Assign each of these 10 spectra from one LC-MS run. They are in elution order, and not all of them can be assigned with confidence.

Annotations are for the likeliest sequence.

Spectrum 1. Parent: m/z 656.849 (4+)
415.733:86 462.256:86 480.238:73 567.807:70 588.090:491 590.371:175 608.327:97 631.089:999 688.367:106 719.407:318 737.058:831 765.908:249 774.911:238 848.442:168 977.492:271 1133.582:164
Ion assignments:
719.407 → y6
848.442 → y7 +E
977.492 → y8 +E
1133.582 → y10 +GV
737.058 → y20+++
774.911 → b15++
765.908 → b15-H2O++
Call: ESAKPPQQRPSSVVGVEEESSIRK (0.90)
Modifications: none

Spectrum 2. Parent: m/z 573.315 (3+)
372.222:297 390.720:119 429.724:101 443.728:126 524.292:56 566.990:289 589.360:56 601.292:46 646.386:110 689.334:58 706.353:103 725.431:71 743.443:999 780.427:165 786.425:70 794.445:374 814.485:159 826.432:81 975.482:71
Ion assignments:
589.360 → y5
646.386 → y6 +G
743.443 → y7 +P
372.222 → y7++
814.485 → y8 +A
706.353 → b6
975.482 → b9 +PTA
725.431 → y7-H2O
689.334 → b6-NH3
443.728 → b8-H2O++
Call: VKNSYNPTAPGTVITR (0.90)
Modifications: none

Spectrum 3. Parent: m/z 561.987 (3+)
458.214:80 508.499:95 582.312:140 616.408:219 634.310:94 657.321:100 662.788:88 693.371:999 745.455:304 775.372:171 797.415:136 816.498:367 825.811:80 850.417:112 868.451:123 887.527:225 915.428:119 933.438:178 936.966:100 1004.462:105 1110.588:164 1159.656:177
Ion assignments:
616.408 → y5
745.455 → y6 +E
816.498 → y7 +A
887.527 → y8 +A
1159.656 → y11 +GSQ
693.371 → y13++ +PE
797.415 → b8
868.451 → b9 +A
Call: KAVPEGSQAAESLLRK (0.90)
Modifications: none

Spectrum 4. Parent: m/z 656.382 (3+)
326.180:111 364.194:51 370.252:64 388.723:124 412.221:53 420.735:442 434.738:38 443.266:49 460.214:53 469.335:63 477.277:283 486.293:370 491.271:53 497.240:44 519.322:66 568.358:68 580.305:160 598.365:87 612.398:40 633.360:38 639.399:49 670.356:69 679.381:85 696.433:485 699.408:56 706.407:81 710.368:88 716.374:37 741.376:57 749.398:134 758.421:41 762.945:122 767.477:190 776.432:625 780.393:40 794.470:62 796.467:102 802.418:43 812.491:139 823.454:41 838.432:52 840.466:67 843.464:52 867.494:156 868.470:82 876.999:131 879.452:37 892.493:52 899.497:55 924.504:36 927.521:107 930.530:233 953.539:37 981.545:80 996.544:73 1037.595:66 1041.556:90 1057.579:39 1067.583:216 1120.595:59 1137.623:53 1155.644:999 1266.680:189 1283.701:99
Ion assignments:
486.293 → y4
696.433 → y6 +PL
767.477 → y7 +A
930.530 → y8 +Y
1155.644 → y10 +PQ
1283.701 → y11 +Q
706.407 → y12++ +K
762.945 → y13++ +L
876.999 → y15++ +EV
927.521 → y16++ +T
812.491 → b7
1037.595 → b9 +PQ
1041.556 → y9-NH3
1137.623 → y10-H2O
1266.680 → y11-NH3
794.470 → b7-H2O
670.356 → PQYAPL internal
Call: LTEVLKQPQYAPLPIEK (0.99)
Modifications: none

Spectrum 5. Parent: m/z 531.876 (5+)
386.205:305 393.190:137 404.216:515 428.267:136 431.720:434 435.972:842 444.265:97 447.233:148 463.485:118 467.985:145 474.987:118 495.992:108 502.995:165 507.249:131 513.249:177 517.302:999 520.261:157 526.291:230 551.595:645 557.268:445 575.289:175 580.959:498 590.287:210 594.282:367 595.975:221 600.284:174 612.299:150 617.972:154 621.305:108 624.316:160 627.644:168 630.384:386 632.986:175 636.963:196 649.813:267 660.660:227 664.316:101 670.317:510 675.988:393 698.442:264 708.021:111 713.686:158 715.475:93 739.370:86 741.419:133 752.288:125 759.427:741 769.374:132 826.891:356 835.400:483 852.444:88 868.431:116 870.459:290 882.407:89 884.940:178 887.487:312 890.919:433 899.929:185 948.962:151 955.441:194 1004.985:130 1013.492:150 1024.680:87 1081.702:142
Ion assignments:
404.216 → y4
517.302 → y5 +L
630.384 → y6 +I
759.427 → y7 +E
887.487 → y8 +Q
393.190 → b6++
600.284 → b9++ +EER
649.813 → b10++ +V
835.400 → b13++ +KDQ
557.268 → b13+++
884.940 → b14++ +V
590.287 → b14+++
948.962 → b15++ +Q
632.986 → b15+++
1013.492 → b16++ +E
675.988 → b16+++
713.686 → b17+++ +I
386.205 → y4-H2O
741.419 → y7-H2O
870.459 → y8-NH3
826.891 → b13-NH3++
1004.985 → b16-NH3++
Call: HKQEFDEERVKDQVQEILEGAK (0.90)
Modifications: none

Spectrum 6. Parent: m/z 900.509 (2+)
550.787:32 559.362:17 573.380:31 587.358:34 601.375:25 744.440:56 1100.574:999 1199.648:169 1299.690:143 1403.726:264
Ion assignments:
744.440 → y6
1100.574 → y10
550.787 → y10++
1199.648 → y11 +V
1403.726 → y13 +GF
601.375 → b6
573.380 → a6
Call: GILLGFVPSGDTQVQLR (0.90)
Modifications: none

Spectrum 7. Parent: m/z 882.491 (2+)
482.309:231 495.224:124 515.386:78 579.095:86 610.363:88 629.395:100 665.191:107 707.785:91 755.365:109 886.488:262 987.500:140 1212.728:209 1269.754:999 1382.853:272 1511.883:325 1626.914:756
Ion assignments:
1212.728 → y10
1269.754 → y11 +G
1382.853 → y12 +L
1511.883 → y13 +E
1626.914 → y14 +D
495.224 → b4
Call: HDELGQETLLNLLLR (0.90)
Modifications: none

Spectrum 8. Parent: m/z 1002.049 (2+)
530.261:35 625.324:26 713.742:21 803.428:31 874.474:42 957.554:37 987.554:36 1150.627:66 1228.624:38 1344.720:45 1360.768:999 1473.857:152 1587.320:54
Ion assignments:
803.428 → y7
874.474 → y8 +A
987.554 → y9 +L
1150.627 → y10 +Y
1360.768 → y12 +PI
1473.857 → y13 +L
625.324 → b6-H2O
Call: EVTAELPIYLANSLNSLR (0.90)
Modifications: none

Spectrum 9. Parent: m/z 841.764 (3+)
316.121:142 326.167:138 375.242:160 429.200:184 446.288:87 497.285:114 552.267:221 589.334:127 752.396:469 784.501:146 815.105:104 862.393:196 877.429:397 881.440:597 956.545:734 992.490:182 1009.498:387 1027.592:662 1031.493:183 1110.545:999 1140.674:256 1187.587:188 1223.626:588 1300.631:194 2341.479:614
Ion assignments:
375.242 → y3 +SIR
589.334 → y5 +VD
752.396 → y6 +Y
881.440 → y7 +E
1009.498 → y8 +Q
1110.545 → y9 +T
1223.626 → y10 +L
862.393 → b7
1300.631 → b11
552.267 → PEPDL internal
Call: YFPEPDLPEVILTQEYVDSIR (0.90)
Modifications: none

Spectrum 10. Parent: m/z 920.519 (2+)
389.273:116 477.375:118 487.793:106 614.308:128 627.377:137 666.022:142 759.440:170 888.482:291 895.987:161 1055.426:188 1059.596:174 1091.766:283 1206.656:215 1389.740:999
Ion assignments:
759.440 → y7
888.482 → y8 +E
1389.740 → y13
Call: (pyro)-QLLLPSFAVEGQSNLLK (0.60); alternatively something unlisted (0.40)

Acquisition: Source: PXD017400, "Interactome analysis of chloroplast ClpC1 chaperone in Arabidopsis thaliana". The sample analysed here came from Arabidopsis thaliana. In vivo substrate trapping of the chloroplast chaperone CLPC1 in Arabidopsis thaliana. Rosette leaf extracts from plants expressing STREPII-tagged CLPC1 wild type or a Walker B trap mutant were affinity purified and analysed by gel-slice LC-MS/MS to find enriched interactors. Sample conditions: material: rosette leaf, StrepTactin affinity eluate. Digestion protease: trypsin. Note that the instrument was Q Exactive.